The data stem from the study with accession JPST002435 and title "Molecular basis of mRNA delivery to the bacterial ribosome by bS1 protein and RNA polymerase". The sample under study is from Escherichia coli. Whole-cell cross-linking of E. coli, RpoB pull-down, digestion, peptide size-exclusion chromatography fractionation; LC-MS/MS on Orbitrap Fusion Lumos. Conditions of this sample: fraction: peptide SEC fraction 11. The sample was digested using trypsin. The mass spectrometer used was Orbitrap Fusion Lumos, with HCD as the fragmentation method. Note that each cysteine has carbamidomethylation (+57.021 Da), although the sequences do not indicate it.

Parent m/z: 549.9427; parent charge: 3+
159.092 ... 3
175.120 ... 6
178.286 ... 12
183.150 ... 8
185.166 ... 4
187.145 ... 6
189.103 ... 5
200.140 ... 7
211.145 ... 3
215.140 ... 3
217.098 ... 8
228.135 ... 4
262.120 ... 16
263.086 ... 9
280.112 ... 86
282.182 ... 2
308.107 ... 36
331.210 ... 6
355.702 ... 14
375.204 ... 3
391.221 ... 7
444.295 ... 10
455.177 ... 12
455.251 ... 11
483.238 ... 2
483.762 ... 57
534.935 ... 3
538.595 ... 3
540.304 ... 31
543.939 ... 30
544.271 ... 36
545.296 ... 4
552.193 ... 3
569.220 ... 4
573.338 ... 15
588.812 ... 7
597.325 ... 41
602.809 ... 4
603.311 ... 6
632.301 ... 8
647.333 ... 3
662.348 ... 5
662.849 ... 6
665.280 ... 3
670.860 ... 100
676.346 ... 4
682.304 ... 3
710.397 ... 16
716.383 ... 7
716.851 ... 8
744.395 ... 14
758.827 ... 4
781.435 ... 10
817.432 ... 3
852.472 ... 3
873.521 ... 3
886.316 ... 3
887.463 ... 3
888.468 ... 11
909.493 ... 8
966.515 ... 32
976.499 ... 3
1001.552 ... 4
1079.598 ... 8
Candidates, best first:
  CFFNLGGAAHEIGVR (99%)
Modifications: only the fixed ones | Calculated monoisotopic mass: 1646.7987 Da | Error: +4.6 ppm | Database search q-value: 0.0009 | Protein match: tRNA sulfurtransferase (thiI, Q8XE74) | Residues: 207-221 | Protein's organism: Escherichia coli | Neutral mass: 1646.806 Da | Order taken from the database: G13-V14
What each peak is:
- y1+, 175.120
- int NL-CO, 200.140
- int NL, 228.135
- int FN, 262.120
- a2+, 280.112
- b2+, 308.107
- y3+, 331.210
- y6++, 355.702
- int FNL, 375.204
- y7++, 391.221
- y4+, 444.295
- b3+, 455.177
- y9++, 455.251
- y10++, 483.762
- y11++, 540.304
- precursor-H2O+++, 543.939
- precursor-NH3+++, 544.271
- b4-NH3+, 552.193
- b4+, 569.220
- y5+, 573.338
- y12-NH3++, 588.812
- y12++, 597.325
- y13-NH3++, 662.348
- y13-NH3++ isotope, 662.849
- b5-NH3+, 665.280
- y13++, 670.860
- b5+, 682.304
- y6+, 710.397
- y14++, 744.395
- y7+, 781.435
- y8+, 852.472
- y9+, 909.493
- y10+, 966.515
- y11+, 1079.598